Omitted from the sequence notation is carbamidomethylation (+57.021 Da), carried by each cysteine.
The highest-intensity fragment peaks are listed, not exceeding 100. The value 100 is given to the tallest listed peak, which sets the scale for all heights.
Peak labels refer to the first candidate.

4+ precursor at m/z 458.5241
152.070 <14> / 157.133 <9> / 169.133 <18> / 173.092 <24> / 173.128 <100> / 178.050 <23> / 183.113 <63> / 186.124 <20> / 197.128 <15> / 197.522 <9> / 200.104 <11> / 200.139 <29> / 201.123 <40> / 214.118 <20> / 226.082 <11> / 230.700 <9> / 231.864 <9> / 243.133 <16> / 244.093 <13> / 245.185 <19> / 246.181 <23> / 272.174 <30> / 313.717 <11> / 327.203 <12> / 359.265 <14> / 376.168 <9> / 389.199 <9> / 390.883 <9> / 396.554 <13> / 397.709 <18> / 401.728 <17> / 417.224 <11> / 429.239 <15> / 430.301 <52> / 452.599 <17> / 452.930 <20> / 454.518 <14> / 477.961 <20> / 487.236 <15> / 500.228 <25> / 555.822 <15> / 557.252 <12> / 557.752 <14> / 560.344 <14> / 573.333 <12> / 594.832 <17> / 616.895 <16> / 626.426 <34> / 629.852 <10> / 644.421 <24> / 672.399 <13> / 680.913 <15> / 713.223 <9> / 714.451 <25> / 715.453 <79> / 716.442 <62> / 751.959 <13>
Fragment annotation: 716.44 is y(13)++, 430.30 is y(4), 626.43 is y(6), 200.14 is a(2), 246.18 is y(2), 477.96 is y(13)+++, 594.83 is b(11)-NH3++, 616.90 is y(11)++, 680.91 is y(12)++, 359.27 is y(3), 560.34 is y(10)++, 751.96 is y(14)++, 672.40 is y(12)-NH3++, 313.72 is y(6)++
Peptide call: QVTAAQLHLKDPVAIVK
Posterior probability: 99%
PTMs: none; Formula: C83H143N23O23; Mass error: -3.0 ppm; Intensity explained: 28%; Protein match: Large ribosomal subunit protein uL13m (Mrpl13, A0A8C2MFF2); Residues: 89-105; Protein's organism: Cricetulus griseus; Precursor neutral mass: 1830.067 Da; Residues whose order the peaks leave open: Q1-T3, H8-D11, P12-V13, V16-K17

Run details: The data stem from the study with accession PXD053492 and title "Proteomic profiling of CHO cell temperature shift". The sample derives from Cricetulus griseus. Sample conditions: strain: CHO-K1 (monoclonal antibody producing); material: cells; medium: SFM-II; treatment: 37 °C (no shift). Proteins were digested with trypsin. Acquired on Orbitrap Eclipse with HCD.